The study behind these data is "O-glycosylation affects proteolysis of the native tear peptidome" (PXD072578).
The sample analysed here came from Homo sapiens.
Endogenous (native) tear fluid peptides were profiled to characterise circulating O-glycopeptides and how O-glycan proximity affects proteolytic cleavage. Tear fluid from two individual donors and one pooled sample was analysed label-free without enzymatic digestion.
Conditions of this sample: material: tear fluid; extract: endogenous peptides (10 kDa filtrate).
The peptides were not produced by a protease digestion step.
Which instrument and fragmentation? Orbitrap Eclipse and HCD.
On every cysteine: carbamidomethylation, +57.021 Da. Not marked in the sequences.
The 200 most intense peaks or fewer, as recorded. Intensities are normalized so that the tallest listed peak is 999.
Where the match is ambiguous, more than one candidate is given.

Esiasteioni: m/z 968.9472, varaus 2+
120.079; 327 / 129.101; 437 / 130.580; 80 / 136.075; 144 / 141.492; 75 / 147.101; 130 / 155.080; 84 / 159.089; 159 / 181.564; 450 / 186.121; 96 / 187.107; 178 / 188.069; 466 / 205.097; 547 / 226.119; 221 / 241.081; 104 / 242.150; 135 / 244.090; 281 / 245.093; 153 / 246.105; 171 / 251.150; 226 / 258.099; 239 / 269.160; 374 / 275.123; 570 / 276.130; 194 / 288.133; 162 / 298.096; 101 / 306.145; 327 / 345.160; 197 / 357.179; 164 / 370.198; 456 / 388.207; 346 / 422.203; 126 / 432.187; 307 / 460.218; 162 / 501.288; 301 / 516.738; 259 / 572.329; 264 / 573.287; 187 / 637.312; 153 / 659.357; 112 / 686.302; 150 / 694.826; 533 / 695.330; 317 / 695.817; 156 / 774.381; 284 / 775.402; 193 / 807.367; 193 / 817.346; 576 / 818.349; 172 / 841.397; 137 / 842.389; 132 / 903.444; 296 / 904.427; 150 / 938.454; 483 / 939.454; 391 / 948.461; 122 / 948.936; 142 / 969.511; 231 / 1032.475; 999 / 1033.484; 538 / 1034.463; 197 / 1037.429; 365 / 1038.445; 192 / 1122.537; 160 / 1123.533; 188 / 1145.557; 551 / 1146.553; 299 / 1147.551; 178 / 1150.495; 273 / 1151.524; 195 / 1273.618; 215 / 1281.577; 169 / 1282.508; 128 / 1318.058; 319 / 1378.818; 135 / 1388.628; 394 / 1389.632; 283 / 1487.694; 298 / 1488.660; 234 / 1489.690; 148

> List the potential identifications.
{"HHLLASDEEIQDVSGTW": 0.90}

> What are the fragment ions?
205.097: y(1); 306.145: y(2); 1034.463: y(9); 275.123: b(2); 388.207: b(3); 501.288: b(4); 572.329: b(5); 659.357: b(6); 774.381: b(7); 903.444: b(8); 1032.475: b(9); 516.738: b(9)(2+); 1145.557: b(10); 573.287: b(10)(2+); 1273.618: b(11); 637.312: b(11)(2+); 1388.628: b(12); 694.826: b(12)(2+); 1487.694: b(13); 288.133: y(2)-H2O; 345.160: y(3)-H2O; 432.187: y(4)-H2O; 370.198: b(3)-H2O; 686.302: b(12)-NH3(2+); 807.367: b(15)-H2O(2+); 187.107: VS internal; 242.150: IQ internal; 244.090: QD internal; 246.105: SGT internal; 251.150: HL internal; 159.089: imm. W; 695.330: b(12)(2+) 13C; 1033.484: b(9) 13C; 1146.553: b(10) 13C; 1147.551: b(10) 13C2; 1389.632: b(12) 13C